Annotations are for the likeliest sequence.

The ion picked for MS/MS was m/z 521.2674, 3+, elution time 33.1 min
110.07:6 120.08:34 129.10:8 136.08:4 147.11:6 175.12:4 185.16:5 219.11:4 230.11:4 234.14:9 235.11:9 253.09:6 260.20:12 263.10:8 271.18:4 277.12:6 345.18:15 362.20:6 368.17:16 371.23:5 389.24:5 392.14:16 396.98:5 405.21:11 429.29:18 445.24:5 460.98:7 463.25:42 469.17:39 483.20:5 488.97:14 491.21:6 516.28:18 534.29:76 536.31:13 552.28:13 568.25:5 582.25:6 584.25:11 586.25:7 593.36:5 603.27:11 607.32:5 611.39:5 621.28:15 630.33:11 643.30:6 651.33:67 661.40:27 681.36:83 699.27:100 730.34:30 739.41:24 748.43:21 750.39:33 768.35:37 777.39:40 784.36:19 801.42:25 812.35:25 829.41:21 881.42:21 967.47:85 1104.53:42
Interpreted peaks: 147.11 [y1 +K] | 234.14 [y2 +S] | 362.20 [y3 +Q] | 463.25 [y4 +T] | 534.29 [y5 +A] | 681.36 [y6 +F] | 405.21 [b3 +FKE] | 552.28 [b4 +F] | 768.35 [b6 +SE] | 129.10 [y1-H2O] | 345.18 [y3-NH3] | 445.24 [y4-H2O] | 516.28 [y5-H2O] | 120.08 [imm F]
Candidates, best first:
1. FKEFSELFATQSK (99%)
Formula: C73H108N16O22
Calculated monoisotopic mass: 1560.7824 Da
Bond coverage: 9 of 12
Order taken from the database: F1-E3, S5-E6

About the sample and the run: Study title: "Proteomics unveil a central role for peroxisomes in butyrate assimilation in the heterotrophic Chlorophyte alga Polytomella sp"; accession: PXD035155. The sample originates from Polytomella sp. SAG 198.80. Conditions of this sample: strain: SAG 198.80; material: cells; medium: HBP medium with butyrate (1 gC/L); time: exponential growth phase. The proteins underwent trypsin digestion. Source instrument: Q Exactive HF.